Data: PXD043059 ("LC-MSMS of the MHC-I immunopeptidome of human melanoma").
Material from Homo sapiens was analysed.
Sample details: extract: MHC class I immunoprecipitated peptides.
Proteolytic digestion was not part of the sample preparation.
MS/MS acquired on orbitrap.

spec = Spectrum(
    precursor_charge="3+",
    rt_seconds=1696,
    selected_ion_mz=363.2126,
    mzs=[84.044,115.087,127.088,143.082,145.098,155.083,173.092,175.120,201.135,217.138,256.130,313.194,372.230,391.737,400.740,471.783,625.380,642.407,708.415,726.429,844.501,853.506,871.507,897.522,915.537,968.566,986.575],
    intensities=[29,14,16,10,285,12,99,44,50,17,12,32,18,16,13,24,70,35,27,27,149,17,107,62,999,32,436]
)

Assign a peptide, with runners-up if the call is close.
#1 TAATTPRITR: 0.99

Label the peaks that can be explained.
internal AA-CO 115.087, internal AA 143.082, a2 145.098, b2-H2O 155.083, b2 173.092, y1 175.120, y5-NH3²⁺ 313.194, y6²⁺ 372.230, y5-NH3 625.380, y5 642.407, y6-NH3 726.429, y7 844.501, y8-H2O 897.522, y8 915.537, y9-H2O 968.566, y9 986.575

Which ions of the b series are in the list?
b2.

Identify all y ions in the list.
y1, y5, y6, y7, y8 and y9.

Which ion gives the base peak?
The m/z 915.537 peak is y8, meaning the last 8 residues (ATTPRITR), charge 1+.

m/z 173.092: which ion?
Peak m/z 173.092 -> b2: the first 2 residues (TA), charge 1+.